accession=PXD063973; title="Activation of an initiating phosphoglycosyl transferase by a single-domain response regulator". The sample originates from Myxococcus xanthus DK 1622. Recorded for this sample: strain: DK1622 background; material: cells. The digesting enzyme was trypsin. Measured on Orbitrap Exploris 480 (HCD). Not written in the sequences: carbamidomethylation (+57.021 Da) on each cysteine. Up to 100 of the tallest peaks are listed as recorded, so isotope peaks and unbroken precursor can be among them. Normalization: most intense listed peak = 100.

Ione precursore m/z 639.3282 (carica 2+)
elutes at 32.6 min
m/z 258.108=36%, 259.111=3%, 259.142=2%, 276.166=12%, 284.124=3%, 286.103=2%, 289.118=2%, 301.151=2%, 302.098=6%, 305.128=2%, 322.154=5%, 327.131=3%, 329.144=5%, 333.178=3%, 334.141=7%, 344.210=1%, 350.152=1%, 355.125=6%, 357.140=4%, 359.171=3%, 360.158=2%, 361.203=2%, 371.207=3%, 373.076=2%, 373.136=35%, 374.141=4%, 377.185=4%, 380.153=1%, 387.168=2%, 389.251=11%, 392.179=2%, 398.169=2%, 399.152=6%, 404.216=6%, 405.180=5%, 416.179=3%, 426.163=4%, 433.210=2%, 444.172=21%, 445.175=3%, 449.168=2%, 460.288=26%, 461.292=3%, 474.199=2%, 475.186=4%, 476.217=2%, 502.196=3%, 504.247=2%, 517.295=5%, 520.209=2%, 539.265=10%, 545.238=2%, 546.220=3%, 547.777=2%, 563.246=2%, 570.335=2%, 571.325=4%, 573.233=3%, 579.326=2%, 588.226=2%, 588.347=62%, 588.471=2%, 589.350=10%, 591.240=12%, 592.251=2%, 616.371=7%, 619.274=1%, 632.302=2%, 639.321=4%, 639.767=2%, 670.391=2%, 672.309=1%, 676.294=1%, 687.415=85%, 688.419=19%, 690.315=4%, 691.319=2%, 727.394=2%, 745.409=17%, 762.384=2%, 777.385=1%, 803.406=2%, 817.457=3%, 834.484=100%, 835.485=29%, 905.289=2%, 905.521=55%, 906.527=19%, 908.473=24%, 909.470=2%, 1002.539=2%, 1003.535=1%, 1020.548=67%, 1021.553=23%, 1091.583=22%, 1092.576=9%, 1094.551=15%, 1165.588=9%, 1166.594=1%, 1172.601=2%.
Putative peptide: DAADAFVQALTR (99%)
PTMs: none
Precursor mass error: +0.5 ppm
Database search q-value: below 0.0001
From protein: NAD dependent epimerase/dehydratase family protein (MXAN_1527, Q1DC44)
Location: 207-218
Organism: Myxococcus xanthus
Neutral mass: 1276.642 Da
Annotation: b3 at 258.108 | b3 isotope at 259.111 | y2-NH3 at 259.142 | y2 at 276.166 | int. AADA at 329.144 | int. DAF at 334.141 | y6 2+ at 344.210 | b4-H2O at 355.125 | b4 at 373.136 | b4 isotope at 374.141 | y3 at 389.251 | int. ADAF at 405.180 | a5 at 416.179 | b5-H2O at 426.163 | int. DAFV at 433.210 | b5 at 444.172 | b5 isotope at 445.175 | y4 at 460.288 | y4 isotope at 461.292 | a6 at 563.246 | y5-H2O at 570.335 | y5-NH3 at 571.325 | b6-H2O at 573.233 | y5 at 588.347 | y5 isotope at 589.350 | b6 at 591.240 | y6-NH3 at 670.391 | y6 at 687.415 | y6 isotope at 688.419 | b7 at 690.315 | b7 isotope at 691.319 | y7-NH3 at 817.457 | y7 at 834.484 | y7 isotope at 835.485 | y8 at 905.521 | y8 isotope at 906.527 | y9-H2O at 1002.539 | y9-H2O isotope at 1003.535 | y9 at 1020.548 | y9 isotope at 1021.553 | y10 at 1091.583
Probable second peptide in the scan: IAWYEVLAGEK/2 at m/z 639.84, with y3 at 333.178 | b3 at 371.207 | y4 at 404.216 | y5 at 517.295 | y6 at 616.371 | y7 at 745.409 | b6 at 762.384 | y8 at 908.473 | y9 at 1094.551 | y10 at 1165.588